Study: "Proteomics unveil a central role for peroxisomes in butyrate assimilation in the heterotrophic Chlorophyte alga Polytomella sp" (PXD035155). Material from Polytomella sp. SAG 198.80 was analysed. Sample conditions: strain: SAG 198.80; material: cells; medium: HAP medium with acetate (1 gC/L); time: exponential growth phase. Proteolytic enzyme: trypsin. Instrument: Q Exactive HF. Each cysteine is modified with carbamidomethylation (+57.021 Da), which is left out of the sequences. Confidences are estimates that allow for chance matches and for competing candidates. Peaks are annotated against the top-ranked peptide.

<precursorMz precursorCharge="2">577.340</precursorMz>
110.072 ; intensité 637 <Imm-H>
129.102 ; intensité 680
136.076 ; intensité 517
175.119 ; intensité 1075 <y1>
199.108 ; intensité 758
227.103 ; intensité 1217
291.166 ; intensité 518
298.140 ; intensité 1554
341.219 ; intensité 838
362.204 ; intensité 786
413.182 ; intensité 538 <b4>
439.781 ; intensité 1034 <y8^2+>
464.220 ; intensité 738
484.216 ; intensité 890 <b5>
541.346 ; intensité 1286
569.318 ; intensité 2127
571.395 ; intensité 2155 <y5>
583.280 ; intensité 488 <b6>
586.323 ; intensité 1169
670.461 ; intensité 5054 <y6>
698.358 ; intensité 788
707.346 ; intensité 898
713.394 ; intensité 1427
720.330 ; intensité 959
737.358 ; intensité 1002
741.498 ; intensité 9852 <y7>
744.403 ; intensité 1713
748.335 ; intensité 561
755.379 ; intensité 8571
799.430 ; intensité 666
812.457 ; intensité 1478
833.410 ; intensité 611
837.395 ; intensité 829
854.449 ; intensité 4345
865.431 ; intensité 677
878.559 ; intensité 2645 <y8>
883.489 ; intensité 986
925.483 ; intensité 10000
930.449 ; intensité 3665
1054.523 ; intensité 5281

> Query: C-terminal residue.
R (arginine).

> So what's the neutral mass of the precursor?
It comes to 1152.665 Da, via (m/z − 1.00728) × 2.

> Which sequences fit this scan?
SSTHAVLVALR (0.99)

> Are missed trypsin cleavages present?
No.